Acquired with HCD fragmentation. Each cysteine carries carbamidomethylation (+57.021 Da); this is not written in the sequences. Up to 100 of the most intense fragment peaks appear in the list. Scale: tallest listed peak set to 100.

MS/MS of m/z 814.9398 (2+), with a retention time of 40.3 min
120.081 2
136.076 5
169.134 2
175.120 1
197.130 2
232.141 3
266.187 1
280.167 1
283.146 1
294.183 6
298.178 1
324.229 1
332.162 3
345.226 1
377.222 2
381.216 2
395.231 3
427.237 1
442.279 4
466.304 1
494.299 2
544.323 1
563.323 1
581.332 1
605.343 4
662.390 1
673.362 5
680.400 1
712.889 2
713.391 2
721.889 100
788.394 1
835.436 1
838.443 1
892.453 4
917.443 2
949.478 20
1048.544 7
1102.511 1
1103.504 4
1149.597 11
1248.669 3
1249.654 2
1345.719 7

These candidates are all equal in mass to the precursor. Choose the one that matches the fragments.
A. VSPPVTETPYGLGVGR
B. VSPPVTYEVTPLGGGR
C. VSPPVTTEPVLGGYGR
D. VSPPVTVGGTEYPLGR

VSPPVTVGGTEYPLGR, listed as D. Ion matches (b and y): 10 for A, 10 for B, 10 for C and 17 for D.

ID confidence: confident
Labelled peaks:
136.076  Y immonium
169.134  int. PV-CO
175.120  y1
197.130  int. PV
232.141  y2
280.167  int. PVT-H2O
294.183  int. PPV
298.178  int. PVT
345.226  y3
381.216  b4
395.231  int. PPVT
442.279  y4
494.299  int. PPVTV
563.323  b6-H2O
581.332  b6
605.343  y5
662.390  b7-H2O
673.362  y13++
680.400  b7
712.889  y14-H2O++
713.391  y14-H2O++ M+1
721.889  y14++
835.436  y7
892.453  y8
949.478  y9
1048.544  y10
1149.597  y11
1248.669  y12
1345.719  y13